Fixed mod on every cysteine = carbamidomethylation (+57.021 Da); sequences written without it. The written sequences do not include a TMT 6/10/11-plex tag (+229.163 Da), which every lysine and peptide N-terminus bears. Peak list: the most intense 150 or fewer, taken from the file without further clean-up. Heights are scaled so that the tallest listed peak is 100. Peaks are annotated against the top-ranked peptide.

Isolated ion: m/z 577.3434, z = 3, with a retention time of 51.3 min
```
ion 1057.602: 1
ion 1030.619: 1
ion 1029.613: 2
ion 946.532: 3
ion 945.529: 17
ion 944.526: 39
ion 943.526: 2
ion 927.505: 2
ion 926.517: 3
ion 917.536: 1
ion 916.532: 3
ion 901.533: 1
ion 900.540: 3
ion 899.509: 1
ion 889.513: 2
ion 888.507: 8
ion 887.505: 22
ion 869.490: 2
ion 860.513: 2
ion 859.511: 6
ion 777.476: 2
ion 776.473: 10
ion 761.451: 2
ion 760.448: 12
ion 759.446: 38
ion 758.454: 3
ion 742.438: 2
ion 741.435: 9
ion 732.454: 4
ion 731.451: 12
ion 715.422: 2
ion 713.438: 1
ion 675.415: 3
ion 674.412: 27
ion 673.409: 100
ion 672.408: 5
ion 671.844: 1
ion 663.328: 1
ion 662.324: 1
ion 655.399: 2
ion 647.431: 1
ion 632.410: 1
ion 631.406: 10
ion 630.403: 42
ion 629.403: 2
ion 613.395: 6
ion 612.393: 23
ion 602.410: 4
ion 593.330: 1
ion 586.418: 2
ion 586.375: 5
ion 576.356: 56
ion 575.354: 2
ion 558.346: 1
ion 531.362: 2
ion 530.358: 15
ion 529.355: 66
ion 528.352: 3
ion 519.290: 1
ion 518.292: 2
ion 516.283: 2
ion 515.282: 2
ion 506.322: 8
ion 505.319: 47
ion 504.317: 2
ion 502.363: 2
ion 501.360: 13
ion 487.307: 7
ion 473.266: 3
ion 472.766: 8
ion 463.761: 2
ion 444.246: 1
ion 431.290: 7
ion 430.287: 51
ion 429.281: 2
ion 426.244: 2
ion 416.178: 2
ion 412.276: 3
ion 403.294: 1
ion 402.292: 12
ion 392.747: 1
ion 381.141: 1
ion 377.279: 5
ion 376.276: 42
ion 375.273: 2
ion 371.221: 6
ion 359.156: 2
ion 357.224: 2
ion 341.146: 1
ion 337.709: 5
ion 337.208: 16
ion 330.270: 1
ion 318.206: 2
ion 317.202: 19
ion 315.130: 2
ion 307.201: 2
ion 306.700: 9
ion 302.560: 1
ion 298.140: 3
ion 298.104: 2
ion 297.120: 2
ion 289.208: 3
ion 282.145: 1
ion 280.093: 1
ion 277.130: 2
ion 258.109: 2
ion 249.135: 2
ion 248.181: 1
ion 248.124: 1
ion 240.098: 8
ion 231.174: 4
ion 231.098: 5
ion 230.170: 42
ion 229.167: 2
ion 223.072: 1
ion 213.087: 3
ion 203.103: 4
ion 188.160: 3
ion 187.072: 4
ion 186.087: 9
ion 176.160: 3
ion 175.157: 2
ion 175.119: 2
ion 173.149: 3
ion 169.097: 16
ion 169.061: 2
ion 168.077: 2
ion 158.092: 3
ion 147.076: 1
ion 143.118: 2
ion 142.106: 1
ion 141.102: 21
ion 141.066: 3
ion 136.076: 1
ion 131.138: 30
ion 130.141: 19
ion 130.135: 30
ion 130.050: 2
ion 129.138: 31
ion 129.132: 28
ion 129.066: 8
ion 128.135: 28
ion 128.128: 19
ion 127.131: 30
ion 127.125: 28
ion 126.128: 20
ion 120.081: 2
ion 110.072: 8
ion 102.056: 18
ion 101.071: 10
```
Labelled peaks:
| m/z | ion |
|---|---|
| 376.276 | y1 |
| 505.319 | y2 |
| 673.409 | y4 |
| 337.208 | y4²⁺ |
| 317.202 | b1 |
| 430.287 | b2 |
| 529.355 | b3 |
| 630.403 | b4 |
| 759.446 | b5 |
| 887.505 | b6 |
| 944.526 | b7 |
| 1057.602 | b8 |
| 487.307 | y2-H2O |
| 558.346 | y3-H2O |
| 655.399 | y4-H2O |
| 412.276 | b2-H2O |
| 612.393 | b4-H2O |
| 741.435 | b5-H2O |
| 869.490 | b6-H2O |
| 926.517 | b7-H2O |
| 927.505 | b7-NH3 |
| 289.208 | a1 |
| 402.292 | a2 |
| 501.360 | a3 |
| 602.410 | a4 |
| 731.451 | a5 |
| 859.511 | a6 |
| 916.532 | a7 |
| 1029.613 | a8 |
| 141.102 | int PA-CO |
| 158.092 | int QG-CO |
| 169.097 | int PA |
| 186.087 | int QG |
| 203.103 | int TE-CO |
| 213.087 | int TE-H2O |
| 231.098 | int TE |
| 240.098 | int EQ-H2O |
| 258.109 | int EQ |
| 297.120 | int EQG-H2O |
| 298.140 | int PAE |
| 315.130 | int EQG |
| 341.146 | int TEQ-H2O |
| 359.156 | int TEQ |
| 416.178 | int TEQG |
| 101.071 | imm. Q |
| 102.056 | imm. E |
| 230.170 | tag ion |
| 126.128 | reporter ion |
| 127.125 | reporter ion |
| 127.131 | reporter ion |
| 128.128 | reporter ion |
| 128.135 | reporter ion |
| 129.132 | reporter ion |
| 129.138 | reporter ion |
| 130.135 | reporter ion |
| 130.141 | reporter ion |
| 131.138 | reporter ion |
| 142.106 | int PA-CO 13C |
| 231.174 | tag ion 13C |
| 318.206 | b1 13C |
| 337.709 | y4²⁺ 13C |
| 377.279 | y1 13C |
| 403.294 | a2 13C |
| 431.290 | b2 13C |
| 502.363 | a3 13C |
| 506.322 | y2 13C |
| 530.358 | b3 13C |
| 531.362 | b3 13C2 |
| 613.395 | b4-H2O 13C |
| 631.406 | b4 13C |
| 632.410 | b4 13C2 |
| 674.412 | y4 13C |
| 675.415 | y4 13C2 |
| 732.454 | a5 13C |
| 742.438 | b5-H2O 13C |
| 760.448 | b5 13C |
| 761.451 | b5 13C2 |
| 860.513 | a6 13C |
| 888.507 | b6 13C |
| 889.513 | b6 13C2 |
| 917.536 | a7 13C |
| 945.529 | b7 13C |
| 946.532 | b7 13C2 |
| 1030.619 | a8 13C |
Leading candidate: SLVTEQGLPAEK
ID confidence: 0.99
Mods: only the fixed ones | Elemental formula: C71[13C]8H134N16[15N]2O24 | Theoretical neutral mass: 1729.0027 Da | Mass error: +3.2 ppm | Intensity explained: 84% | From protein: Cardiomyopathy-associated protein 5 (Cmya5, Q70KF4) | Position in protein: 1956-1967 | Precursor neutral mass: 1729.008 Da

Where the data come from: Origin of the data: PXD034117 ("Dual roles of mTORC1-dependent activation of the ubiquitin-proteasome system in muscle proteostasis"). Organism(s): Mus musculus. Experimental condition: material: skeletal muscle. The protein sample was treated with trypsin for digestion. Source instrument: Q Exactive HF.